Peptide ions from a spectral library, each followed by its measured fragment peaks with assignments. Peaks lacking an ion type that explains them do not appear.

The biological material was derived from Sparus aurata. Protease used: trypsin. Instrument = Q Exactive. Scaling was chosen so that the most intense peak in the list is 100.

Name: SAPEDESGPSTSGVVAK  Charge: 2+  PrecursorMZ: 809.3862
129.101 35 y1-H2O
130.085 25 y1-NH3
147.112 45 y1
201.122 25 y2-NH3
218.148 27 y2
317.217 26 y3
342.128 50 internal-PED
471.171 28 internal-PEDE
560.340 20 y6
730.345 100 y15²⁺
845.470 38 y9
902.491 48 y10
989.520 49 y11
1118.567 18 y12
1233.593 41 y13
P(correct): 0.99

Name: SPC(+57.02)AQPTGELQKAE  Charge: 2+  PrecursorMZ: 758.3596
133.042 49 Imm-C(cam)
148.060 4 y1
157.096 28 a2
167.081 3 b2-H2O
185.091 23 b2
200.139 4 internal-KA
204.078 5 internal-C(+57.02)A-CO
215.138 12 internal-EL-CO
219.096 6 y2
226.118 3 internal-QP
230.095 4 internal-PC(+57.02)-CO
232.074 13 internal-C(+57.02)A
242.148 9 internal-LQ
243.132 9 internal-EL
257.160 5 internal-QK
258.089 14 internal-PC(+57.02)
288.118 4 internal-TGE
300.154 3 internal-GEL
327.110 6 b3-H2O
329.126 13 internal-PC(+57.02)A
345.121 30 b3
347.190 29 y3
360.131 12 internal-C(+57.02)AQ
385.169 12 internal-PTGE
388.162 6 a4
398.148 4 b4-H2O
416.157 35 b4
428.213 3 internal-GELQ
457.184 17 internal-PC(+57.02)AQ
457.239 4 y4-H2O
458.224 4 y4-NH3
475.248 13 y4
498.252 8 internal-PTGEL
516.222 5 a5
526.204 10 b5-H2O
544.215 45 b5
588.332 9 y5
626.311 18 internal-PTGELQ
684.829 4 b13²⁺
714.838 10 y13²⁺
749.354 4 prec-H2O²⁺
774.396 7 y7
875.439 6 y8
928.377 12 b9
954.485 6 y9-H2O
972.493 100 y9
1041.457 6 b10
1082.547 5 y10-H2O
1083.528 16 y10-NH3
1100.549 4 y10
1169.522 8 b11
1171.591 12 y11
1331.621 9 y12
P(correct): 0.99

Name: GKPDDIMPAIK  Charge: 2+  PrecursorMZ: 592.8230
84.081 37 Imm-K-NH3
86.097 100 Imm-L/I
88.039 5 Imm-D
104.053 9 Imm-M
129.102 94 y1-H2O
130.086 21 y1-NH3
147.112 31 y1
169.096 11 b2-NH3
186.123 18 b2
260.195 6 y2
282.180 3 internal-PAI
328.112 8 internal-PDD
428.284 21 y4
441.196 5 internal-PDDI
500.260 21 y9²⁺
559.325 6 y5
572.234 6 internal-PDDIM
672.406 3 y6
740.325 4 b7-NH3
787.434 7 y7
902.457 9 y8
999.512 19 y9
P(correct): 0.99